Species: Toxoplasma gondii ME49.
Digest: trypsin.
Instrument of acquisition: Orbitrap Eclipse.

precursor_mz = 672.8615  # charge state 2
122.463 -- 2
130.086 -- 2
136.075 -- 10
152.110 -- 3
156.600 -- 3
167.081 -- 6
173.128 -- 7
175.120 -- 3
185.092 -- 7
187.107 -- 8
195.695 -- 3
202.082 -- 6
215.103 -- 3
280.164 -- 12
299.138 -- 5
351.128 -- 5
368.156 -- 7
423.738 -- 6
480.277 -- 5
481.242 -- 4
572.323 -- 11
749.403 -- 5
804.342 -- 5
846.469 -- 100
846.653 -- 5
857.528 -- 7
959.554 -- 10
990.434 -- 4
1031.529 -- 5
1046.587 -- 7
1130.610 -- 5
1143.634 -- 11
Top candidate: SNPSLPSSSLLSR 99%
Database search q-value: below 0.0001
Protein match: Transmembrane protein (TGME49_272390, S8G9X7)
Residues: 565-577
Organism: Toxoplasma gondii
Precursor neutral mass: 1343.708 Da
Peak annotations: 167.081 (internal-PS-H2O), 175.120 (y1), 185.092 (internal-PS), 202.082 (b2), 299.138 (b3), 368.156 (b4-H2O), 423.738 (y8++), 480.277 (y9++), 481.242 (b5-H2O), 572.323 (y11++), 846.469 (y8), 959.554 (y9), 1046.587 (y10), 1143.634 (y11)